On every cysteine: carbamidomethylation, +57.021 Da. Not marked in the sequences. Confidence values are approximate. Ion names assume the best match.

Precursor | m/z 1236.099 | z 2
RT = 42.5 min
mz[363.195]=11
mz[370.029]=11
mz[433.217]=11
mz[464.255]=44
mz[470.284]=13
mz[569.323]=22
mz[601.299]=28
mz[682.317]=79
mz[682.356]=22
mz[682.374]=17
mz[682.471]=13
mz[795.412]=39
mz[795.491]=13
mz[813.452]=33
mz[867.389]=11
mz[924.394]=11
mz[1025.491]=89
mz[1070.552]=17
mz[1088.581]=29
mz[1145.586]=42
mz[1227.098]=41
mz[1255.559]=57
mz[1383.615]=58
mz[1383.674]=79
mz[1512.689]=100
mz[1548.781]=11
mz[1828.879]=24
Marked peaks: y3+ at 363.20, y4+ at 464.26, b6-H2O+ at 601.30, y6+ at 682.32, y7+ at 795.41, b8-H2O+ at 813.45, y9+ at 1025.49, b10-H2O+ at 1070.55, b10+ at 1088.58, b11+ at 1145.59, precursor-H2O++ at 1227.10, y11+ at 1255.56, y13+ at 1383.62, y14+ at 1512.69
Sequences that fit:
  MSVSTLVLQEGATETEISMTSTR, probability 90%
Mods: none
Theoretical neutral mass: 2470.1931 Da
Intensity explained: 72%
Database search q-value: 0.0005
From protein: Protein AMBP (Ambp, Q07456)
Protein positions: 62-84

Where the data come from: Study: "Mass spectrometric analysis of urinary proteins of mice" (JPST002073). Sample species: Mus musculus. Recorded for this sample: material: urine. Proteolysis was carried out with trypsin. The instrument in this experiment was TripleTOF 5600.